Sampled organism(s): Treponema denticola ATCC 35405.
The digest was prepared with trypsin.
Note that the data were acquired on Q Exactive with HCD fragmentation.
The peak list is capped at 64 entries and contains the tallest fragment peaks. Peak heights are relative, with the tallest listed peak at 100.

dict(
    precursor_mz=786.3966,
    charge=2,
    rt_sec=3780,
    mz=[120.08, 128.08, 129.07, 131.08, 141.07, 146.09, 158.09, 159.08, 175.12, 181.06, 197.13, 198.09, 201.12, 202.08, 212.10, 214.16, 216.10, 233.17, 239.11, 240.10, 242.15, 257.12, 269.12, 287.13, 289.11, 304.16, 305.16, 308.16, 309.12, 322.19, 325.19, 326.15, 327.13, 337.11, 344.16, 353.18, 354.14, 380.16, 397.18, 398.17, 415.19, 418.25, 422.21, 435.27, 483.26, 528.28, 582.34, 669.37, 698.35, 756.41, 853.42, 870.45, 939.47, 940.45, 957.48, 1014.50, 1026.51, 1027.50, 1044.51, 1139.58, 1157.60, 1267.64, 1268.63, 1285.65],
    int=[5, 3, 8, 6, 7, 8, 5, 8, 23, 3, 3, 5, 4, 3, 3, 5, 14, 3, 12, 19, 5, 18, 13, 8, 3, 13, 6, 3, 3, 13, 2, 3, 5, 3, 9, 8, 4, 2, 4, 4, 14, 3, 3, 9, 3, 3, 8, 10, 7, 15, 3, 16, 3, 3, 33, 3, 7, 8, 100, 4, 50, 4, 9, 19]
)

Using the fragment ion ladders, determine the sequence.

The precursor, m/z 786.3966 with charge state 2+, has neutral mass 1570.779 Da.

y series, read from the C-terminus, beginning at water plus a proton (19.018):
y1 175.12: +156.10 = R
y2 322.19: +147.07 = F
y3 435.27: +113.08 = L/I
y4 582.34: +147.07 = F
y5 669.37: +87.03 = S
y6 756.41: +87.04 = S
y7 870.45: +114.04 = N
y8 957.48: +87.03 = S
y9 1044.51: +87.03 = S
y10 1157.60: +113.09 = L/I
y11 1285.65: +128.05 = Q
Step from the last y ion to MH+: 286.14 = a stretch that the mass alone does not identify

The b ions, taken from the N-terminus, build up from a proton (1.007):
b2 159.08: +158.07 = a mass that would fit A + S, or G + T
b3 287.13: +128.05 = Q
b4 415.19: +128.06 = Q
b5 528.28: +113.09 = L/I

That gives <158.07>QQLSSNSSFLFR; these steps do not settle the rest. L stands for leucine or isoleucine, which have the same mass.

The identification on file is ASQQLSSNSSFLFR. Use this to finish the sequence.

158.07 = AS (calculated 158.069)
Calculated mass 1570.774 Da; observed 1570.779 Da.

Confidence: 99%
Assigned peaks: 1044.51 (y9), 1157.60 (y10), 957.48 (y8), 175.12 (y1), 1285.65 (y11), 257.12 (int(QQ)), 870.45 (y7), 756.41 (y6), 415.19 (b4), 216.10 (int(SQ)), 269.12 (b3-18), 322.19 (y2), 669.37 (y5), 344.16 (int(SQQ)), 435.27 (y3), 1268.63 (y11-17), 582.34 (y4), 1027.50 (y9-17), 287.13 (b3), 159.08 (b2), 141.07 (b2-18), 1026.51 (y9-18), 698.35 (y12-18(2+)), 305.16 (y2-17), 131.08 (a2), 158.09 (y1-17), 214.16 (int(QL-28)), 120.08 (imm(F)), 198.09 (int(SQ-18)), 242.15 (int(QL)), 1139.58 (y10-18), 1267.64 (y11-18), 201.12 (int(LS)), 397.18 (b4-18), 398.17 (b4-17), 940.45 (y8-17), 528.28 (b5), 418.25 (y3-17), 853.42 (y7-17), 326.15 (int(SQQ-18)), 939.47 (y8-18), 202.08 (int(SN)), 289.11 (int(SSN))